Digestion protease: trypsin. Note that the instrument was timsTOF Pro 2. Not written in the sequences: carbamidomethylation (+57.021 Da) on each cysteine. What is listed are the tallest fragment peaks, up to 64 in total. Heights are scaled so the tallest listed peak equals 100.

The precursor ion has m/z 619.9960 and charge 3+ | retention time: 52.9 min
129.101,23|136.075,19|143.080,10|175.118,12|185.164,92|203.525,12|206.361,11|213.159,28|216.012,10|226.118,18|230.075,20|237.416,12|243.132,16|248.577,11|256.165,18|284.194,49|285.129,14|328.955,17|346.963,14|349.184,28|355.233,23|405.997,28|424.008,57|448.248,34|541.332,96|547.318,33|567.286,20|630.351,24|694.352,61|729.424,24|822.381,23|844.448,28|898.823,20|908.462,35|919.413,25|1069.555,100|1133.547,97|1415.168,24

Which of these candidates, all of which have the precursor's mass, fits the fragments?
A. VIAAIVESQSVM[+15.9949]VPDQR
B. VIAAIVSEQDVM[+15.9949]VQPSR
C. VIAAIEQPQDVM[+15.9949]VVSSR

C, sequence VIAAIEQPQDVM[+15.9949]VVSSR. b and y ions matched in the spectrum: 4 for A, 4 for B and 11 for C.

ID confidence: secure
Fragment annotation: 1069.56: y10-CH4SO | 1133.55: y10 | 185.16: a2 | 694.35: y6 | 284.19: b3 | 908.46: y8 | 448.25: y4 | 547.32: y5 | 213.16: b2 | 349.18: y3 | 844.45: y8-CH4SO | 729.42: y7-CH4SO | 630.35: y6-CH4SO | 355.23: b4 | 567.29: y10^2 | 256.17: IAA internal | 226.12: QP internal | 243.13: IE internal | 175.12: y1 | 143.08: AA internal